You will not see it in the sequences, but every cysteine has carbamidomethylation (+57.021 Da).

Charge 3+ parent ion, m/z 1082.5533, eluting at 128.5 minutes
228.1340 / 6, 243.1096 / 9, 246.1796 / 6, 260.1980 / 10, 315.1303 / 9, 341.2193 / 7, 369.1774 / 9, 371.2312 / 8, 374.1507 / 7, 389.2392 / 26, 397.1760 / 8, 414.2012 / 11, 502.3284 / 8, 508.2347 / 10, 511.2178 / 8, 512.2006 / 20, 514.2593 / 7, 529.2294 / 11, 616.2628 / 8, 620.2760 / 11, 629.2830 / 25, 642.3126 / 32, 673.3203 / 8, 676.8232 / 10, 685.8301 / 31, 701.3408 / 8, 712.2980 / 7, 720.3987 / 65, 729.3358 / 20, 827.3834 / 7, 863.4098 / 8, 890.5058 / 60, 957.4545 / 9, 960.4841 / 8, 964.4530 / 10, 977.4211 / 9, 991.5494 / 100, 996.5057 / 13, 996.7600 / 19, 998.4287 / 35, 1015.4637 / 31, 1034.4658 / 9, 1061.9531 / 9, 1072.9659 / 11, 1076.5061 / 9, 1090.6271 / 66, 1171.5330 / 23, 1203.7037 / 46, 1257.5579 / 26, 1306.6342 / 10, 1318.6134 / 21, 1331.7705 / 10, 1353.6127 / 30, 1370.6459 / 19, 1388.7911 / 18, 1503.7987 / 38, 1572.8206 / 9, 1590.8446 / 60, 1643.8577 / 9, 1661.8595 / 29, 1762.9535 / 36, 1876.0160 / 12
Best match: QADVDICNVQNILTASN(deam)GQLVTGISMIELK [almost certain, 98%]
Modified residues: deamidation on N17 | Formula: C137H233N37O49S2 | Calculated mass: 3244.6319 Da | Error: +1.9 ppm | Order taken from the database: Q1-D3, C7-V9, Q10-N11, G23-I24, S25-M26, L29-K30
Peak labels:
228.1340 / 6 "int. VQ", 243.1096 / 9 "int. QN", 246.1796 / 6 "n/a", 260.1980 / 10 "y2", 315.1303 / 9 "b3", 341.2193 / 7 "int. NIL", 369.1774 / 9 "n/a", 371.2312 / 8 "y3-H2O", 374.1507 / 7 "int. CNV", 389.2392 / 26 "y3", 397.1760 / 8 "b4-NH3", 414.2012 / 11 "b4", 502.3284 / 8 "y4", 508.2347 / 10 "n/a", 511.2178 / 8 "b5-H2O", 512.2006 / 20 "b5-NH3", 514.2593 / 7 "n/a", 529.2294 / 11 "b5", 616.2628 / 8 "n/a", 620.2760 / 11 "n/a", 629.2830 / 25 "n/a", 642.3126 / 32 "b6", 673.3203 / 8 "n/a", 676.8232 / 10 "n/a", 685.8301 / 31 "n/a", 701.3408 / 8 "n/a", 712.2980 / 7 "n/a", 720.3987 / 65 "y6", 729.3358 / 20 "n/a", 827.3834 / 7 "n/a", 863.4098 / 8 "n/a", 890.5058 / 60 "y8", 957.4545 / 9 "n/a", 960.4841 / 8 "n/a", 964.4530 / 10 "n/a", 977.4211 / 9 "n/a", 991.5494 / 100 "y9", 996.5057 / 13 "n/a", 996.7600 / 19 "n/a", 998.4287 / 35 "b9-NH3", 1015.4637 / 31 "b9", 1034.4658 / 9 "n/a", 1061.9531 / 9 "n/a", 1072.9659 / 11 "n/a", 1076.5061 / 9 "n/a", 1090.6271 / 66 "y10", 1171.5330 / 23 "n/a", 1203.7037 / 46 "y11", 1257.5579 / 26 "b11", 1306.6342 / 10 "n/a", 1318.6134 / 21 "n/a", 1331.7705 / 10 "y12", 1353.6127 / 30 "b12-NH3", 1370.6459 / 19 "b12", 1388.7911 / 18 "y13", 1503.7987 / 38 "y14", 1572.8206 / 9 "y15-H2O", 1590.8446 / 60 "y15", 1643.8577 / 9 "y16-H2O", 1661.8595 / 29 "y16", 1762.9535 / 36 "y17", 1876.0160 / 12 "y18"

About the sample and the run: Proteins were cut into peptides with trypsin. Mass spectrometer: Q Exactive.